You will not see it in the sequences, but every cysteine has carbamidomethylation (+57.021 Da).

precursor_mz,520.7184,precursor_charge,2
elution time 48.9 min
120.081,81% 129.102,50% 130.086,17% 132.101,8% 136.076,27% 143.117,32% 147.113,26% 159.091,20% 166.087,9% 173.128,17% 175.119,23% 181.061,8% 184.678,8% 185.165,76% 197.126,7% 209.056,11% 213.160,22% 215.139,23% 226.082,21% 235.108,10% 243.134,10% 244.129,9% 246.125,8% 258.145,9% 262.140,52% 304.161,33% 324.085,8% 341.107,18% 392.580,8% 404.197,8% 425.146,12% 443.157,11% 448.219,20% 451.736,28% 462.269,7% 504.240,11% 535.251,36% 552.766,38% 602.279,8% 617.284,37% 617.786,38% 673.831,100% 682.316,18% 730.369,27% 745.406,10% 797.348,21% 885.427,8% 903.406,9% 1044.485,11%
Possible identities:
1. ENDFSWDK: secure, 99%
Formula: C46H61N11O17
Intensity explained: 35%
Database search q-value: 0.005
Protein: Integrin alpha-IIb (ITGA2B, P08514)
Residues: 188-195
Species: Homo sapiens
Specificity: one end was not made by the enzyme
Order taken from the database: E1-N2
Peak assignments: immonium F (120.08), y1-H2O (129.10), y1-NH3 (130.09), y1 (147.11), immonium W (159.09), b2-H2O (226.08), y2-H2O (244.13), y2 (262.14), b3-H2O (341.11), y3 (448.22), y4 (535.25), y5 (682.32), y6 (797.35)

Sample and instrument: Organism: Homo sapiens. The sample: material: L-PRF conditioned medium; extract: conditioned medium, 3 kDa ultrafiltration. The proteins were cleaved with trypsin. Acquisition details: instrument LTQ Orbitrap Elite, fragmentation HCD.